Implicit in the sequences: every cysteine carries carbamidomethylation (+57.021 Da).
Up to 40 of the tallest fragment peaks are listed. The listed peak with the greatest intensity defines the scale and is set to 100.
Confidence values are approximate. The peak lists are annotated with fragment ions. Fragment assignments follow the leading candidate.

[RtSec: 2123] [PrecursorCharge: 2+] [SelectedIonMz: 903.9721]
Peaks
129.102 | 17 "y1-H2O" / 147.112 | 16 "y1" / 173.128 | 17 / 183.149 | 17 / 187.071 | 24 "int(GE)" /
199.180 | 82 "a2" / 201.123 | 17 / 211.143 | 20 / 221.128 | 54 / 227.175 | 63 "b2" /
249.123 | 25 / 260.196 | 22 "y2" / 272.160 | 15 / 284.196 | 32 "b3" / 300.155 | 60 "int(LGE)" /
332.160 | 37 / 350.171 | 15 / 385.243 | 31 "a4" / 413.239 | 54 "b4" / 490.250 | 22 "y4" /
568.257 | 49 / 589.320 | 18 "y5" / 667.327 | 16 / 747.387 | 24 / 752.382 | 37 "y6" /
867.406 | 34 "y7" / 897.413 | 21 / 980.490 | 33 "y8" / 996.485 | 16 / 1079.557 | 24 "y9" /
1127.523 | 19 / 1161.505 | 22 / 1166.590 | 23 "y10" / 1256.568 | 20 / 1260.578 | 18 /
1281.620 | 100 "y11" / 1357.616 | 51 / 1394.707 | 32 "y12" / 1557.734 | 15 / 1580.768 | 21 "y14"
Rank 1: LLGEIN[Deamidated]SVIDYVDDIK
Confidence in the match: confident
Molecular formula: C81H131N17O29
Calculated monoisotopic mass: 1805.9299 Da
Explained intensity: 60%
Source protein: Laminin subunit alpha-2 (Lama2, Q60675)
Location: 1841-1856
Precursor neutral mass: 1805.930 Da
Residues whose order the peaks leave open: none

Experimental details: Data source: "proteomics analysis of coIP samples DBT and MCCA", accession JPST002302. Sample from Mus musculus. Sample conditions: genotype: wild type; treatment: anti-MCCA antibody pull-down. Digestion of the proteins employed trypsin. MS2 spectra: HCD, acquired on Q Exactive.